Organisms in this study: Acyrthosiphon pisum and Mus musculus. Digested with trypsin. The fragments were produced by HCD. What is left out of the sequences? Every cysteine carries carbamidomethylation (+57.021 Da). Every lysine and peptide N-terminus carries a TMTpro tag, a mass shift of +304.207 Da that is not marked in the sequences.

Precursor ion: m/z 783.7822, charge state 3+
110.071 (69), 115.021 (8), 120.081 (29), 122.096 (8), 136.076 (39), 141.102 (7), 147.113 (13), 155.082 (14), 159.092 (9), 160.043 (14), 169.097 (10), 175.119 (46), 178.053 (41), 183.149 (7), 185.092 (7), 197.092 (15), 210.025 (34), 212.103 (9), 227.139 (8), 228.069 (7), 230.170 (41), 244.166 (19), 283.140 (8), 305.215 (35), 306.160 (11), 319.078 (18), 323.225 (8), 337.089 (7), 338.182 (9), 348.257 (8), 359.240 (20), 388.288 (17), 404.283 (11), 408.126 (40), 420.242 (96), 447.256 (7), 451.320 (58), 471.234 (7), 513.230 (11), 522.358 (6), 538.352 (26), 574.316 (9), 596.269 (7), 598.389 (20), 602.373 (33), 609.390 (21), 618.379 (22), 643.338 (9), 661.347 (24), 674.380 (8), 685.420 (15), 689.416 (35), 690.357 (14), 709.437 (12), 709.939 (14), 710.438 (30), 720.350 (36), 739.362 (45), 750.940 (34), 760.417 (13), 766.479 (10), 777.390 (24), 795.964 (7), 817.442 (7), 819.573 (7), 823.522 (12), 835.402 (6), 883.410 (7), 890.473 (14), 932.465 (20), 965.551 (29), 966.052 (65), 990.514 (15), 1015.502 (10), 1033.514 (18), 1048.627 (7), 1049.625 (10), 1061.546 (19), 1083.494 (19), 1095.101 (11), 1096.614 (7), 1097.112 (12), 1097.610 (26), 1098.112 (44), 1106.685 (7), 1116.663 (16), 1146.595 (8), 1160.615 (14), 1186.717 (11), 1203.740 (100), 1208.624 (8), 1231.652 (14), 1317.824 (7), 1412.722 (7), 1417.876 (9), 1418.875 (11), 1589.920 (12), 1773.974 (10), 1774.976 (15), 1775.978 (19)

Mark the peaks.
175.119 -> y1 +R, 819.573 -> y4 +LVK, 1106.685 -> y7 +SAE, 1203.740 -> y8 +P, 602.373 -> y8++, 1417.876 -> y10 +TI, 709.437 -> y10++, 1589.920 -> y12 +GD, 965.551 -> y16++, 420.242 -> b1 +D, 574.316 -> b3 +PG, 661.347 -> b4 +S, 760.417 -> b5 +V, 817.442 -> b6 +G, 932.465 -> b7 +D, 1033.514 -> b8 +T, 1146.595 -> b9 +I, 1186.717 -> y8-NH3, 643.338 -> b4-H2O, 1015.502 -> b8-H2O, 513.230 -> int(PGSVGD), 305.215 -> intact tag, 709.939 -> y10++ isotope, 966.052 -> y16++ isotope, 1418.875 -> y10 isotope

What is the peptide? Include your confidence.
DPGSVGDTIPSAELVKR - 99%

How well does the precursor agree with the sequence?
The expected m/z is 783.7805, making the error +2.2 ppm.

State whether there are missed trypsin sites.
Missed after K16; count 1.

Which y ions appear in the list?
y1, y4, y7, y8, y10, y12 and y16.